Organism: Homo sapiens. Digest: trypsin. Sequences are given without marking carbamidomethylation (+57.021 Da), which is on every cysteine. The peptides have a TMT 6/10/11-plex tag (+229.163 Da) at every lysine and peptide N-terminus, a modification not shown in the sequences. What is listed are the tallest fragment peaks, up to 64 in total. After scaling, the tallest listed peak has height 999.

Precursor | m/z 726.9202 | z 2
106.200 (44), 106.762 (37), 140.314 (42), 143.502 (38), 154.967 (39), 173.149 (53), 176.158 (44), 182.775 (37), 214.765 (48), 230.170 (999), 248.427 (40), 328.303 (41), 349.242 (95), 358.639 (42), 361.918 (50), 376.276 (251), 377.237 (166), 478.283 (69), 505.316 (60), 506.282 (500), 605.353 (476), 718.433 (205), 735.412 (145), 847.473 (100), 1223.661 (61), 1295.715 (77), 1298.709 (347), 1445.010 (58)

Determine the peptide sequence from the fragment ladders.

The neutral mass calculated from the precursor m/z 726.9202 and charge 2+ is 1451.826 Da.

y series, read from the C-terminus, starting from water plus a proton (19.018):
y1 376.276: +357.258 = K(+229.16)
y2 505.316: +129.040 = E
y4 735.412: +230.096 = a gap that could be E + T, or M + V
Delta (MH+ - last y): 717.42 = a stretch of undetermined residues

b series, N-terminal residue first, counted from a proton (1.007):
b1 377.237: +376.230 = F with the terminal +229.16
b2 506.282: +129.045 = E
b3 605.353: +99.071 = V
b4 718.433: +113.080 = L/I
b5 847.473: +129.040 = E
Difference between MH+ less water and the last b ion: 587.35 = a stretch of undetermined residues

b 847.473 plus y 505.316 differs from the neutral mass plus two protons by 101.05 = T

The matched sequence, FEVIETEK, has a theoretical mass of 1451.828 Da. The masses do not tell L from I, so that choice is not read from the ladders.

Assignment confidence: firm
Interpreted peaks:
376.28,y1+ +K
505.32,y2+ +E
735.41,y4+ +ET
377.24,b1+ +F
506.28,b2+ +E
605.35,b3+ +V
718.43,b4+ +I
847.47,b5+ +E
349.24,a1+
478.28,a2+
230.17,cleaved tag